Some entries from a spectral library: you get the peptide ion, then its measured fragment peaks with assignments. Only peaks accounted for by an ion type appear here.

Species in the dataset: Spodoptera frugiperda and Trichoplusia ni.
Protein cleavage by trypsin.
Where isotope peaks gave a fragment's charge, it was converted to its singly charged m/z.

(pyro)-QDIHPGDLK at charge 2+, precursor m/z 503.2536
129.103 | 1934 (y1-H2O+) / 130.087 | 1082 (y1-NH3+) / 147.113 | 2629 (y1+) / 223.156 | 371 (internal IH-CO) / 235.120 | 211 (internal HP) / 242.187 | 649 (y2-H2O+) / 243.168 | 130 (y2-NH3+) / 251.151 | 775 (internal IH) /
260.197 | 6978 (y2+) / 270.109 | 1678 (internal PGD) / 312.156 | 148 (a3+) / 375.224 | 251 (y3+) / 383.193 | 1099 (internal PGDL) / 407.168 | 850 (internal HPGD) / 432.247 | 620 (y4+) / 449.215 | 6050 (a4+) /
459.199 | 150 (b4-H2O+) / 477.210 | 7476 (b4+) / 511.288 | 679 (y5-H2O+) / 529.299 | 9854 (y5+) / 574.264 | 210 (b5+) / 631.285 | 370 (b6+) / 648.345 | 238 (y6-H2O+) / 666.358 | 1886 (y6+) /
728.301 | 158 (b7-H2O+) / 746.312 | 10000 (b7+) / 779.443 | 349 (y7+) / 831.401 | 674 (a8+) / 859.397 | 1192 (b8+) / 1005.502 | 4673 (parent+)
P(correct): 0.99

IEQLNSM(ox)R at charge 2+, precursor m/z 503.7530
175.119 | 953 (y1+) / 215.139 | 6752 (a2+) / 243.134 | 3927 (b2+) / 345.189 | 788 (y3-CH4SO+) / 371.193 | 2097 (b3+) / 409.188 | 1682 (y3+) / 459.231 | 2605 (y4-CH4SO+) / 506.205 | 964 (y4-NH3+) /
523.229 | 5359 (y4+) / 572.316 | 4390 (y5-CH4SO+) / 636.312 | 5136 (y5+) / 700.374 | 10000 (y6-CH4SO+) / 746.361 | 3338 (y6-H2O+) / 747.346 | 1425 (y6-NH3+) / 764.373 | 8888 (y6+) / 829.417 | 4864 (y7-CH4SO+) /
875.401 | 605 (y7-H2O+) / 876.401 | 654 (y7-H2O+ M+1) / 893.416 | 5446 (y7+)
P(correct): 0.99

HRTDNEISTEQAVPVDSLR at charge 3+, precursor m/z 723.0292
175.119 | 294 (y1+) / 231.096 | 106 (internal TE) / 258.110 | 107 (internal EQ) / 312.156 | 128 (internal PVD) / 359.156 | 123 (internal TEQ) / 375.236 | 936 (y3+) / 433.711 | 576 (b7++) / 490.262 | 351 (y4+) /
589.334 | 288 (y5+) / 592.265 | 686 (b10++) / 624.282 | 296 (b5+) / 647.792 | 309 (b11-NH3++) / 669.359 | 306 (y6-NH3+) / 686.384 | 10000 (y6+) / 725.331 | 264 (a6+) / 741.343 | 179 (b13++) /
753.328 | 3516 (b6+) / 785.453 | 1763 (y7+) / 838.418 | 228 (a7+) / 856.491 | 2036 (y8+) / 866.413 | 1432 (b7+) / 935.434 | 1232 (b8-H2O+) / 953.441 | 790 (b8+) / 967.530 | 366 (y9-NH3+) /
984.547 | 1295 (y9+) / 1036.481 | 1082 (b9-H2O+) / 1054.494 | 473 (b9+) / 1113.585 | 348 (y10+) / 1155.542 | 263 (a10+) / 1165.526 | 1108 (b10-H2O+) / 1183.536 | 1155 (b10+) / 1214.619 | 269 (y11+) /
1301.661 | 399 (y12+) / 1311.593 | 2487 (b11+) / 1364.618 | 448 (b12-H2O+) / 1382.630 | 2443 (b12+) / 1453.712 | 365 (a13+) / 1481.686 | 107 (b13+)
P(correct): 0.99